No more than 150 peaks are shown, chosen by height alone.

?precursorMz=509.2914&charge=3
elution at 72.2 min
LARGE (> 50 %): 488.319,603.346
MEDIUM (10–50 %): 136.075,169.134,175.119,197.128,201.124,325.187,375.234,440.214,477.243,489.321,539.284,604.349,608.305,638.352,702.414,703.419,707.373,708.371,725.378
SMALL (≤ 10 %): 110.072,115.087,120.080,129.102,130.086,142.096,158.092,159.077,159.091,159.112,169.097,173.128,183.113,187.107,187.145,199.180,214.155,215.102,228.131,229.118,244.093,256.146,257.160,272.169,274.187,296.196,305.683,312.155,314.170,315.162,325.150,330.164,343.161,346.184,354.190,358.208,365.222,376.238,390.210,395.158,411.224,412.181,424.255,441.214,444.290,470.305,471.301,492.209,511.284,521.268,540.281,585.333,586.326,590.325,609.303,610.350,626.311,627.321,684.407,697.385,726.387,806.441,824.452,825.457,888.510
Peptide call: VPVQDVSVVDLTVR
ID confidence: firm, 99%
Modifications: none
Chemical formula: C67H116N18O22
Theoretical neutral mass: 1524.8512 Da
Backbone bonds with an ion: 12 of 13
Protein: Glyceraldehyde-3-phosphate dehydrogenase (DPMN_123012, A0A9D4GTI0)
Species: Dreissena polymorpha
Measured neutral mass: 1524.852 Da
Stretches of unproven order: V1-P2
Fragment ions: 158.09 -> y_1-NH3, 159.11 -> int VS-CO, 169.10 -> int VS-H2O, 169.13 -> a_2, 173.13 -> int TV-CO, 175.12 -> y_1, 183.11 -> int TV-H2O, 187.11 -> int VS, 197.13 -> b_2, 201.12 -> int TV, 215.10 -> int DV, 229.12 -> int DL, 244.09 -> int QD, 257.16 -> y_2-NH3, 274.19 -> y_2, 296.20 -> b_3, 312.16 -> int DLT-H2O, 314.17 -> int VVD, 325.19 -> int PVQ, 330.16 -> int DLT, 343.16 -> int VQD, 358.21 -> y_3-NH3, 375.23 -> y_3, 376.24 -> y_3 iso1, 424.26 -> b_4, 440.21 -> int PVQD, 441.21 -> int PVQD iso1, 470.31 -> y_4-H2O, 488.32 -> y_4, 489.32 -> y_4 iso1, 511.28 -> a_5, 521.27 -> b_5-H2O, 539.28 -> b_5, 585.33 -> y_5-H2O, 603.35 -> y_5, 604.35 -> y_5 iso1, 626.31 -> int PVQDVS, 638.35 -> b_6, 684.41 -> y_6-H2O, 697.39 -> a_7, 702.41 -> y_6, 703.42 -> y_6 iso1, 707.37 -> b_7-H2O, 708.37 -> b_7-H2O iso1, 725.38 -> b_7, 726.39 -> b_7 iso1, 806.44 -> b_8-H2O, 824.45 -> b_8, 825.46 -> b_8 iso1, 888.51 -> y_8

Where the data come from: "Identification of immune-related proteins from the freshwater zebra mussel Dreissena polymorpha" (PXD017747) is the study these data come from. Source species: Dreissena polymorpha. The study looks for immune proteins of the zebra mussel Dreissena polymorpha by exposing pooled hemolymph ex vivo for 4 h to the protozoan Cryptosporidium parvum or to RNA poly I:C (a virus mimic), against unexposed controls. Hemocytes and plasma were analysed separately by label-free shotgun proteomics, with five replicates per condition and compartment. Digestion enzyme: trypsin. These spectra were measured on Q Exactive HF.